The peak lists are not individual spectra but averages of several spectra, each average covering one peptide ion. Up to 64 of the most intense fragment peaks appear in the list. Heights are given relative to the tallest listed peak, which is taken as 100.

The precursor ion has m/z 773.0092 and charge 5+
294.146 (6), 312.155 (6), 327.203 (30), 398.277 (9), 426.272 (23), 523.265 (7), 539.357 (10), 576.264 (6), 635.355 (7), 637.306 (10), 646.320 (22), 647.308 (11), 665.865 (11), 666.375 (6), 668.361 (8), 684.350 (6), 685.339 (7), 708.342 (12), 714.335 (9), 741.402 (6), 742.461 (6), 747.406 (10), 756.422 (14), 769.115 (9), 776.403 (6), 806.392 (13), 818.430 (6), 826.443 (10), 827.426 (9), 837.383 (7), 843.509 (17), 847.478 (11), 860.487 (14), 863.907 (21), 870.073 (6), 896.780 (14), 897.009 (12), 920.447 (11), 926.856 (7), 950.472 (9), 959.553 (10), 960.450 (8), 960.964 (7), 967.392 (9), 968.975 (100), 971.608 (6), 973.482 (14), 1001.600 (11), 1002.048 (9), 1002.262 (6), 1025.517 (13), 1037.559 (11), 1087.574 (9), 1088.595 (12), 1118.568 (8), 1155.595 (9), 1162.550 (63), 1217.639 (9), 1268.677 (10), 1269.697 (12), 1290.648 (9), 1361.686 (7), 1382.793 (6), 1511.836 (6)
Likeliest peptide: VIN[Deamidated]VIN[Deamidated]GKTDTLLEISVLPLDSYAKPDIEANYQGR
Conf.: 90%
Close rivals: none found
Bond coverage: 14 of 34
Protein: Outer membrane protein Slp (slp, P37194)
Location: 59-93
Order not shown by the fragments: V1-I15, S16-V17, S22-Y23, P26-D27, Y32-R35
Peak assignments:
- 523.265: y4
- 576.264: int(PLDSY)
- 637.306: y5
- 646.320: y17^3
- 647.308: int(PLDSYA)
- 708.342: y6
- 806.392: y14^2
- 837.383: y7
- 863.907: y15^2
- 920.447: y16^2
- 950.472: y8
- 968.975: y17^2
- 1025.517: y18^2
- 1118.568: y20^2
- 1162.550: y10
- 1290.648: y11
- 1361.686: y12

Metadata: Organism(s): Escherichia coli. These are HCD spectra.